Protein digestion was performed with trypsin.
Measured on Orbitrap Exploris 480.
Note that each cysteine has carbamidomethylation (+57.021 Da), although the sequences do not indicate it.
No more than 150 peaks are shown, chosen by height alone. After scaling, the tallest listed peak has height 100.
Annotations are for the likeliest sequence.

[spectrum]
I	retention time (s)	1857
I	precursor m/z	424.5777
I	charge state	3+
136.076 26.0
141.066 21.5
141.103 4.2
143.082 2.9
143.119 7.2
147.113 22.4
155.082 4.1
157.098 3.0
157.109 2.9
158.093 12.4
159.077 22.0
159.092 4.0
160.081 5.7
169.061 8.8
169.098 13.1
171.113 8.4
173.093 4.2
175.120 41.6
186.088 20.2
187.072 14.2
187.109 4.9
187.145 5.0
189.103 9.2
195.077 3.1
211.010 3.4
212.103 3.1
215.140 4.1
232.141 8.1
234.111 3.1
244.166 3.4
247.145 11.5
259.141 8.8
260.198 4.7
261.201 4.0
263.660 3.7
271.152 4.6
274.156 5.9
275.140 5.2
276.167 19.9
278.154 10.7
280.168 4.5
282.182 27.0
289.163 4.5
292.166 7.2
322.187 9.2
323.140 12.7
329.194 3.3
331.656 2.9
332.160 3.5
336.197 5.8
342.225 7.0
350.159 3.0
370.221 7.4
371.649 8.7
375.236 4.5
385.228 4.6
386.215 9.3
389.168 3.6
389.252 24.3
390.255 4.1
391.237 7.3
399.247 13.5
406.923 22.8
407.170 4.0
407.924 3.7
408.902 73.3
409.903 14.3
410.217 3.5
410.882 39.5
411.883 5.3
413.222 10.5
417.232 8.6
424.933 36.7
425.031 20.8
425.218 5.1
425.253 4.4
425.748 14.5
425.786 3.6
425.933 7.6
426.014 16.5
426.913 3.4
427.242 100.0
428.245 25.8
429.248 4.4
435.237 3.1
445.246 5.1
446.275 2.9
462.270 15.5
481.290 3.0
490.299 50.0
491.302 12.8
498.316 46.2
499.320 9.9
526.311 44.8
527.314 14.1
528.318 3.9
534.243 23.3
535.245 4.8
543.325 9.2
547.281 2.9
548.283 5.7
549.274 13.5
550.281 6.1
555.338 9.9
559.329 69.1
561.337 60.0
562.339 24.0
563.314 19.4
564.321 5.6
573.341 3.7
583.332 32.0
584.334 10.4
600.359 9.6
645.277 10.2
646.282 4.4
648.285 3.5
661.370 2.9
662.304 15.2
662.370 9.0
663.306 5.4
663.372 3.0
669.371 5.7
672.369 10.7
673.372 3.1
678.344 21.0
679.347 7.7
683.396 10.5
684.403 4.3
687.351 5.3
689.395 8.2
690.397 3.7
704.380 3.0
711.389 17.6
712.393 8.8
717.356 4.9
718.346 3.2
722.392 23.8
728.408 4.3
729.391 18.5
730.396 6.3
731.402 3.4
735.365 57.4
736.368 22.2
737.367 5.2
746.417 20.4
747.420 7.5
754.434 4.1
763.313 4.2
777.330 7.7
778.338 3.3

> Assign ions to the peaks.
y1 175.120
y2 276.167
y3 389.252
y4 490.299
y5 561.337
y6 689.395
y7 746.417
b3 271.152
b4 370.221
b5 427.242
b6 526.311
b6++ 263.660
b7 583.332
b7++ 292.166
b8 711.389
y1-H2O 157.109
y1-NH3 158.093
y2-NH3 259.141
y5-H2O 543.325
y6-NH3 672.369
y6-H2O++ 336.197
y7-H2O 728.408
y7-NH3 729.391
b5-NH3 410.217
a4 342.225
a5 399.247
a6 498.316
a7 555.338
a8 683.396
y3 iso1 390.255
b5 iso1 428.245
b5 iso2 429.248
y4 iso1 491.302
a6 iso1 499.320
b6 iso1 527.314
b6 iso2 528.318
y5 iso1 562.339
b7 iso1 584.334
y6-NH3 iso1 673.372
a8 iso1 684.403
y6 iso1 690.397
b8 iso1 712.393
y7-NH3 iso1 730.396
y7-NH3 iso2 731.402
y7 iso1 747.420

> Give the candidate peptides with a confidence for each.
* RGGVGVGQATLTR: very high, 99%

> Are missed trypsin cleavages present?
The chain stayed uncut after R1, which makes 1.